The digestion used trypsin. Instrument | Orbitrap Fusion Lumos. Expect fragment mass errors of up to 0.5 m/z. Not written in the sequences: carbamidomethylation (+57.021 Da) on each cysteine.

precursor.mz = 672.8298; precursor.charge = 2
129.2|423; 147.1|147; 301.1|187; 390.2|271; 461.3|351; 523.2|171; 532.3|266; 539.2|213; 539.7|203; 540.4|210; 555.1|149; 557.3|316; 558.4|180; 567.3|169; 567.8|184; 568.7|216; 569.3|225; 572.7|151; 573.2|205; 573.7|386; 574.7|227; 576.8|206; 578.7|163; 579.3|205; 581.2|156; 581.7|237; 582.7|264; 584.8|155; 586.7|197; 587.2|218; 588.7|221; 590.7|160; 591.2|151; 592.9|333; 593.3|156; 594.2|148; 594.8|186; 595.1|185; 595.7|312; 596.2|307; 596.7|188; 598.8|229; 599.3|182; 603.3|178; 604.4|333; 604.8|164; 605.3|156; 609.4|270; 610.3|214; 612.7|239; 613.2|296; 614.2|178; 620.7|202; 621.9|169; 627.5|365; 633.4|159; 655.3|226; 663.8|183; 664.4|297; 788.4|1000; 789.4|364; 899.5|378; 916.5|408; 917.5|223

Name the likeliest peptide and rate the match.
GGADKQGGAAAAGGEK - confident, 99%

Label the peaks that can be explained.
129.2 y1-H2O | 147.1 y1 | 301.1 b4 | 390.2 y4 | 461.3 y5 | 532.3 y6 | 539.2 b6-H2O | 557.3 b6 | 603.3 y7 | 663.8 precursor-H2O²⁺ | 788.4 y10 | 789.4 y10+i | 899.5 y11-NH3 | 916.5 y11 | 917.5 y11+i

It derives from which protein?
methionine--tRNA ligase (CHLRE_02g087950v5, A0A2K3E124), residues 789 to 804.

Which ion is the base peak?
At m/z 788.4 the ion is y10, which denotes the last 10 residues (GGAAAAGGEK), charge 1+.

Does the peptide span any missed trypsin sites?
1 skipped, after K5.

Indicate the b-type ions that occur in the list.
b4 and b6.